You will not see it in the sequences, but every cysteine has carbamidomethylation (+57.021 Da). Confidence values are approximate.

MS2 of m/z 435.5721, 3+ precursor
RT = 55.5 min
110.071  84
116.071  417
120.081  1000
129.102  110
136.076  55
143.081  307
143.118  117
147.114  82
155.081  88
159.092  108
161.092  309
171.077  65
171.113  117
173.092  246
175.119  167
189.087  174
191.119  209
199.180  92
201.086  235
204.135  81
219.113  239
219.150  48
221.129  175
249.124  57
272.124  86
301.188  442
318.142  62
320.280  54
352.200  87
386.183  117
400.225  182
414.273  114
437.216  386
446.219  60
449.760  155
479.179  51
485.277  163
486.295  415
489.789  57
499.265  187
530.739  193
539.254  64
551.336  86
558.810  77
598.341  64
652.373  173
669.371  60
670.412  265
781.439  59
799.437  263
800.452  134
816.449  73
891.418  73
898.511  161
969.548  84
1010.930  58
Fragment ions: y1 at 147.11; y2 at 204.14; y3 at 301.19; y4 at 414.27; y5 at 551.34; y6 at 652.37; y7 at 799.44; y7++ at 400.23; y8 at 898.51; y8++ at 449.76; y9 at 969.55; y9++ at 485.28; y10++ at 558.81; b2 at 189.09; b8++ at 446.22; y1-H2O at 129.10; y7-H2O at 781.44; b2-H2O at 171.08; b3-H2O at 318.14; b8-H2O++ at 437.22; a2 at 161.09; int(AV-CO) at 143.12; int(PG) at 155.08; int(AV) at 171.11; int(FA-CO) at 191.12; int(FA) at 219.11; int(TF-CO) at 221.13; int(TF) at 249.12; int(THL) at 352.20; int(FTH) at 386.18; int(FTHL) at 499.27; immonium H at 110.07; immonium F at 120.08
Leading candidate: STFAVFTHLPGK
How sure: near certain
Molecular formula: C62H93N15O16; Error: +1.5 ppm; Share of listed intensity explained: 63%; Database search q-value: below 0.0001; Organism: Mus musculus; Order not shown by the fragments: S1-T2

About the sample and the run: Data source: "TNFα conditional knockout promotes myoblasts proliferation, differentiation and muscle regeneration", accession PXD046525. Sample organism: Mus musculus. Sample conditions: material: primary myoblasts; genotype: floxed control (Tnf flox); time: 2 days differentiation; extract: nuclear protein fraction. The protein sample was treated with trypsin for digestion. The peptide ions were fragmented by HCD; the mass spectrometer was Orbitrap Exploris 480.